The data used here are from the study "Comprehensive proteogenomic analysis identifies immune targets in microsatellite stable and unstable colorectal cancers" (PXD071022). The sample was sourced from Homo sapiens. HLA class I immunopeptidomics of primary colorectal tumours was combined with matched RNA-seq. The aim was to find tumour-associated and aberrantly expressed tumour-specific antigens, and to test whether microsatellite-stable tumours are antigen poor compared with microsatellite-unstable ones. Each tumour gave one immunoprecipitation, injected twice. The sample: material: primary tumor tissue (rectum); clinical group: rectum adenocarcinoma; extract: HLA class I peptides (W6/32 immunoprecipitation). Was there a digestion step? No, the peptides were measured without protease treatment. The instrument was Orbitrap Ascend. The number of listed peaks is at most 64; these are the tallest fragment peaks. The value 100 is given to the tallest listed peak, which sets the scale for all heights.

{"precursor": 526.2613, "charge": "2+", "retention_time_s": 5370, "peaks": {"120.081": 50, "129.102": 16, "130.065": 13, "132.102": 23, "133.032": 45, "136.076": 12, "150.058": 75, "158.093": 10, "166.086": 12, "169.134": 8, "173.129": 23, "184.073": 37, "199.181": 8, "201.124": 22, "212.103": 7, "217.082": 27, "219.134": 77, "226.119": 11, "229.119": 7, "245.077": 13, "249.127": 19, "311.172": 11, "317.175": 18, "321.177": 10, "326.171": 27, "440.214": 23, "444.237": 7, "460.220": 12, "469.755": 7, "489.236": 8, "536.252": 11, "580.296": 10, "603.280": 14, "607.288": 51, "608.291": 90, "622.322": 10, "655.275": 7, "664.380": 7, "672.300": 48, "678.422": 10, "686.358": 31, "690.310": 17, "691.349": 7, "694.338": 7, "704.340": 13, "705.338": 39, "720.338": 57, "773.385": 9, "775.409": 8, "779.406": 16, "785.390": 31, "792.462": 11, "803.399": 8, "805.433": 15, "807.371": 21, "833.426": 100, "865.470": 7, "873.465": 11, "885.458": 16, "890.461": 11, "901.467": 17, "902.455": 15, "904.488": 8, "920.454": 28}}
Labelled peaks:
136.08: imm Y
150.06: y1
212.10: b2
249.13: y2
311.17: b3
440.21: b4
603.28: b5
672.30: b6-H2O
690.31: b6
785.39: b7-H2O
803.40: b7
902.46: b8
Sequence: NPVEYSIVM
Conf.: confident, 99%
Modified residues: none | Elemental formula: C47H74N10O15S | Matched intensity: 20% | Bond coverage: 7 of 8 | Protein match: Sphingomyelin phosphodiesterase 4 (SMPD4, Q9NXE4) | Residues: 115-123 | Protein's organism: Homo sapiens | Order not fixed by the main ion series: N1-P2